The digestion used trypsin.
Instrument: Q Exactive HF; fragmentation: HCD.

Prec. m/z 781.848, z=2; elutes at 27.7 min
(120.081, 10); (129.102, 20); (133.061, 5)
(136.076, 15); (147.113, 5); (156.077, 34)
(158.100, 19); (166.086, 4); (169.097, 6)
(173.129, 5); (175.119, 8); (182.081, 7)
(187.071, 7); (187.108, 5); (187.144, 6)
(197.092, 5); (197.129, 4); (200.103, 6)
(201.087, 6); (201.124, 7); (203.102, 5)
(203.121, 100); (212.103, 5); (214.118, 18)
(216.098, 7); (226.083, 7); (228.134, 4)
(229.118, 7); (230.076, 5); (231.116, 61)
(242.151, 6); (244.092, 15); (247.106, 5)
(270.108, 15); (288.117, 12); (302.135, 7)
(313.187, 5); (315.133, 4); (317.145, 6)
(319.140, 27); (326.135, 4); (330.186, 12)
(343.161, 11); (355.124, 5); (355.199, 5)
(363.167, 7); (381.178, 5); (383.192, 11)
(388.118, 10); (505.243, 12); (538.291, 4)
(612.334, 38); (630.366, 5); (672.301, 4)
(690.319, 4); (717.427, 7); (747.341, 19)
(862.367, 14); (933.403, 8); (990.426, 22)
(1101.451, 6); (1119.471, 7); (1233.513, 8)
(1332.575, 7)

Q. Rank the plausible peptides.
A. MVVNEGADGGQSVYH (prob. 99%)

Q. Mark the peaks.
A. 156.077 (y1), 319.140 (y2), 505.243 (y4), 690.319 (y6), 747.341 (y7), 862.367 (y8), 933.403 (y9), 990.426 (y10), 1119.471 (y11), 1233.513 (y12), 1332.575 (y13), 231.116 (b2), 330.186 (b3), 1101.451 (y11-H2O), 203.121 (a2), 169.097 (int. SV-H2O), 187.071 (int. EG), 187.108 (int. SV), 214.118 (int. VN), 216.098 (int. QS), 226.083 (int. NE-H2O), 230.076 (int. DGG), 244.092 (int. NE), 313.187 (int. VVN), 343.161 (int. VNE), 136.076 (imm. Y)

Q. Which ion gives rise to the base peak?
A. mz=203.121; ion=a2; description=the first 2 residues (MV), charge 1+, minus CO

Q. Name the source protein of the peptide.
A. Adenosine 5'-monophosphoramidase HINT1 (Hint1, P70349), residues 96 to 110.

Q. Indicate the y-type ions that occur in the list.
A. y1, y2, y4, y6, y7, y8, y9, y10, y11, y12 and y13.